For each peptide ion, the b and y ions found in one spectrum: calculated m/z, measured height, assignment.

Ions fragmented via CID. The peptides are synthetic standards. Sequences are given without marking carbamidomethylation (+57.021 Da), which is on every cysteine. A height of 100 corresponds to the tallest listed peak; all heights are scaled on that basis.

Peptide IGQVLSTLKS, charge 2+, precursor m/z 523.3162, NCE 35
171.113 [4.00] [b2] 234.145 [16.00] [y2] 299.171 [36.01] [b3] 324.700 [2.00] [y6^2] 347.229 [6.00] [y3] 398.240 [48.00] [b4] 438.263 [32.01] [y8^2] 448.277 [18.99] [y4]
466.774 [9.00] [y9^2] 470.795 [77.00] [b9^2] 511.324 [100.00] [b5] 535.309 [56.01] [y5] 598.356 [33.01] [b6] 648.393 [68.99] [y6] 699.404 [8.00] [b7] 747.461 [54.00] [y7]
812.488 [56.98] [b8] 875.520 [14.00] [y8] 932.541 [24.00] [y9] 940.583 [7.00] [b9]

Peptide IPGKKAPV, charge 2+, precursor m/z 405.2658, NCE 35
211.144 [4.00] [b2] 215.139 [5.00] [y2] 286.176 [1.00] [y3] 300.197 [7.00] [y6^2] 346.726 [2.00] [b7^2] 348.724 [100.00] [y7^2] 396.261 [36.01] [b4] 414.271 [1.00] [y4]
524.355 [2.00] [b5] 542.366 [1.00] [y5] 595.393 [4.00] [b6] 599.388 [14.00] [y6] 696.440 [6.00] [y7]

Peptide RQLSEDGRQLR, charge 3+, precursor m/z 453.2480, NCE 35
175.119 [3.00] [y1] 285.167 [1.00] [b2] 288.203 [1.00] [y2] 315.196 [100.00] [y5^2] 372.709 [9.00] [y6^2] 398.251 [2.00] [b3] 416.262 [4.00] [y3] 471.741 [2.00] [b8^2]
535.771 [2.00] [b9^2] 537.289 [2.00] [y9^2] 592.313 [5.00] [b10^2] 601.318 [5.00] [y10^2] 614.326 [5.00] [b5] 729.353 [39.99] [b6]

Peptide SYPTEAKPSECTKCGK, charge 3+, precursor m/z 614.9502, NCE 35
251.103 [4.00] [b2] 578.246 [2.00] [b5] 593.308 [4.00] [y5] 597.784 [4.00] [y10^2] 633.302 [6.00] [y11^2] 697.824 [6.00] [y12^2] 748.348 [8.00] [y13^2] 753.338 [6.00] [y6]
796.874 [100.00] [y14^2]

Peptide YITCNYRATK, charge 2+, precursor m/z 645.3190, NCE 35
248.160 [3.00] [y2] 277.155 [12.00] [b2] 319.198 [4.00] [y3] 378.202 [6.00] [b3] 456.721 [7.00] [y7^2] 475.299 [10.00] [y4] 486.224 [2.00] [b7^2] 507.245 [100.00] [y8^2]
538.233 [1.00] [b4] 563.787 [16.00] [y9^2] 572.266 [3.00] [b9^2] 638.362 [10.00] [y5] 752.405 [20.00] [y6] 815.339 [3.00] [b6] 912.436 [21.00] [y7] 971.440 [9.00] [b7]
1013.483 [81.98] [y8] 1042.477 [9.00] [b8] 1126.567 [4.00] [y9] 1143.525 [18.01] [b9]

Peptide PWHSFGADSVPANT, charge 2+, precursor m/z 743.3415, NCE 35
234.108 [2.00] [y2] 284.139 [3.00] [b2] 402.198 [48.00] [y4] 421.198 [1.00] [b3] 501.267 [2.00] [y5] 542.746 [2.00] [b10^2] 588.299 [1.00] [y6] 591.272 [1.00] [b11^2]
601.775 [1.00] [y12^2] 626.791 [4.00] [b12^2] 655.299 [3.00] [b5] 683.812 [12.00] [b13^2] 694.815 [3.00] [y13^2] 703.326 [6.00] [y7] 712.320 [7.00] [b6] 783.357 [5.00] [b7]
831.384 [2.00] [y9] 898.384 [9.00] [b8] 978.453 [1.00] [y10] 985.416 [4.00] [b9] 1065.485 [2.00] [y11] 1084.485 [100.00] [b10] 1252.575 [7.00] [b12]

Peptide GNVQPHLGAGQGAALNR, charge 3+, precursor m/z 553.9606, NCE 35
172.072 [11.00] [b2] 271.140 [22.00] [b3] 289.162 [4.00] [y2] 301.174 [1.00] [y6^2] 365.204 [4.00] [y7^2] 393.714 [4.00] [y8^2] 399.199 [12.00] [b4] 402.246 [16.00] [y3]
429.233 [3.00] [y9^2] 437.730 [2.00] [b9^2] 457.744 [7.00] [y10^2] 466.241 [4.00] [b10^2] 473.283 [27.00] [y4] 514.286 [3.00] [y11^2] 530.270 [22.00] [b11^2] 544.320 [12.00] [y5]
582.815 [10.00] [y12^2] 594.299 [13.00] [b13^2] 601.342 [37.01] [y6] 629.818 [8.00] [b14^2] 631.342 [100.00] [y13^2] 633.310 [3.00] [b6] 686.360 [33.01] [b15^2] 695.371 [62.01] [y14^2]
729.400 [3.00] [y7] 744.905 [33.01] [y15^2] 746.394 [7.00] [b7] 786.422 [3.00] [y8] 857.459 [1.00] [y9] 874.453 [4.00] [b9] 914.480 [2.00] [y10] 931.474 [2.00] [b10]

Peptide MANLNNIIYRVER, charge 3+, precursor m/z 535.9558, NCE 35
175.119 [5.00] [y1] 203.085 [5.00] [b2] 317.128 [5.00] [b3] 361.701 [2.00] [y5^2] 418.243 [4.00] [y6^2] 430.212 [3.00] [b4] 474.785 [2.00] [y7^2] 588.828 [18.99] [y9^2]
645.370 [20.00] [y10^2] 702.391 [100.00] [y11^2] 737.910 [49.00] [y12^2]

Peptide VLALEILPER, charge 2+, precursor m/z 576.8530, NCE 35
213.160 [12.00] [b2] 284.197 [17.00] [b3] 314.195 [1.00] [y5^2] 397.281 [11.00] [b4] 401.214 [100.00] [y3] 470.777 [4.00] [y8^2] 514.298 [50.98] [y4] 526.324 [27.00] [b5]
527.319 [7.00] [y9^2] 627.382 [40.99] [y5] 639.408 [45.00] [b6] 752.492 [64.99] [b7] 756.425 [41.99] [y6] 869.509 [17.00] [y7] 940.546 [34.01] [y8] 978.587 [1.00] [b9]

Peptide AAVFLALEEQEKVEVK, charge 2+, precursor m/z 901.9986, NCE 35
375.224 [19.15] [y3] 389.218 [12.77] [b4] 474.292 [44.68] [y4] 494.769 [4.25] [y8^2] 502.302 [31.91] [b5] 559.290 [6.38] [y9^2] 573.340 [40.43] [b6] 602.387 [38.31] [y5]
615.832 [17.02] [y10^2] 651.351 [2.13] [y11^2] 665.356 [14.89] [b12^2] 686.424 [38.31] [b7] 707.893 [34.03] [y12^2] 714.890 [4.25] [b13^2] 731.430 [51.07] [y6] 779.412 [19.15] [b14^2]
781.427 [65.97] [y13^2] 815.466 [34.03] [b8] 828.946 [34.03] [b15^2] 830.961 [23.40] [y14^2] 859.488 [51.07] [y7] 866.480 [40.43] [y15^2] 944.509 [12.77] [b9] 988.531 [76.61] [y8]
1072.567 [42.55] [b10] 1117.573 [87.26] [y9] 1201.610 [42.55] [b11] 1230.658 [78.71] [y10] 1301.695 [100.00] [y11] 1329.705 [12.77] [b12] 1414.779 [29.79] [y12] 1428.773 [42.55] [b13]
1557.816 [51.07] [b14] 1561.847 [21.28] [y13] 1656.884 [29.79] [b15]

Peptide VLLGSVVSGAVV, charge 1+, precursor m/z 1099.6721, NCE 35
531.314 [2.00] [y6] 569.366 [4.00] [b6] 668.434 [9.00] [b7] 755.466 [3.00] [b8] 774.436 [1.00] [y9] 812.488 [4.00] [b9] 883.525 [58.98] [b10] 887.520 [3.00] [y10]
982.593 [100.00] [b11]